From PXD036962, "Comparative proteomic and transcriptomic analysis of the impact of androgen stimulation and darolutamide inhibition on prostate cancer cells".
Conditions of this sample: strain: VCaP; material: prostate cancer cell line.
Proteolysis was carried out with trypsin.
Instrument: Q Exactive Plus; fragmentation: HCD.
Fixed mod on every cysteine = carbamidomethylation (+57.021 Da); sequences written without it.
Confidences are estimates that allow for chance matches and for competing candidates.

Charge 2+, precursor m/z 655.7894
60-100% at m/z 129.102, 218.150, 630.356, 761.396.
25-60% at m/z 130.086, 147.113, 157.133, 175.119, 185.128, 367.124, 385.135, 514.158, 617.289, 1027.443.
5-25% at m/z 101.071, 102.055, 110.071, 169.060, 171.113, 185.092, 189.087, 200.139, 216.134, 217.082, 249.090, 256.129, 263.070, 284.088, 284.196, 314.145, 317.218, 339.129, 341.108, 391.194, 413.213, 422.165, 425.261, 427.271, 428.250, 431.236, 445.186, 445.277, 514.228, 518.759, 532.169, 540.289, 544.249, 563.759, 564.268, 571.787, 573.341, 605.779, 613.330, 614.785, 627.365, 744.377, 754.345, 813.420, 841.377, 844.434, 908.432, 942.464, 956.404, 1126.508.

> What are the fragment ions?
- 101.07: Imm-Q
- 102.06: a1
- 129.10: y1-H2O
- 130.09: y1-NH3
- 147.11: y1
- 169.06: b2-H2O
- 200.14: y2-H2O
- 218.15: y2
- 284.09: b3-H2O
- 314.15: int. GQQ
- 317.22: y3
- 385.14: b4-H2O
- 413.21: int. GQQV
- 428.25: y4-NH3
- 445.19: int. MGQQ
- 445.28: y4
- 532.17: b5-H2O
- 573.34: y5
- 613.33: y6-NH3
- 630.36: y6
- 744.38: y7-NH3
- 761.40: y7
- 844.43: y8-CH4SO
- 908.43: y8

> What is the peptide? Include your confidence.
EGDTM[Oxidation]MGQQVAK (0.99)
Further peaks fit a co-eluting peptide: ALVADSHPESER (2+, m/z 655.82): y1 175.12, b2 185.13, b3 284.20, y3 391.19, y5 617.29, y6 754.35, y7 841.38, y8 956.40, y9 1027.44, y10 1126.51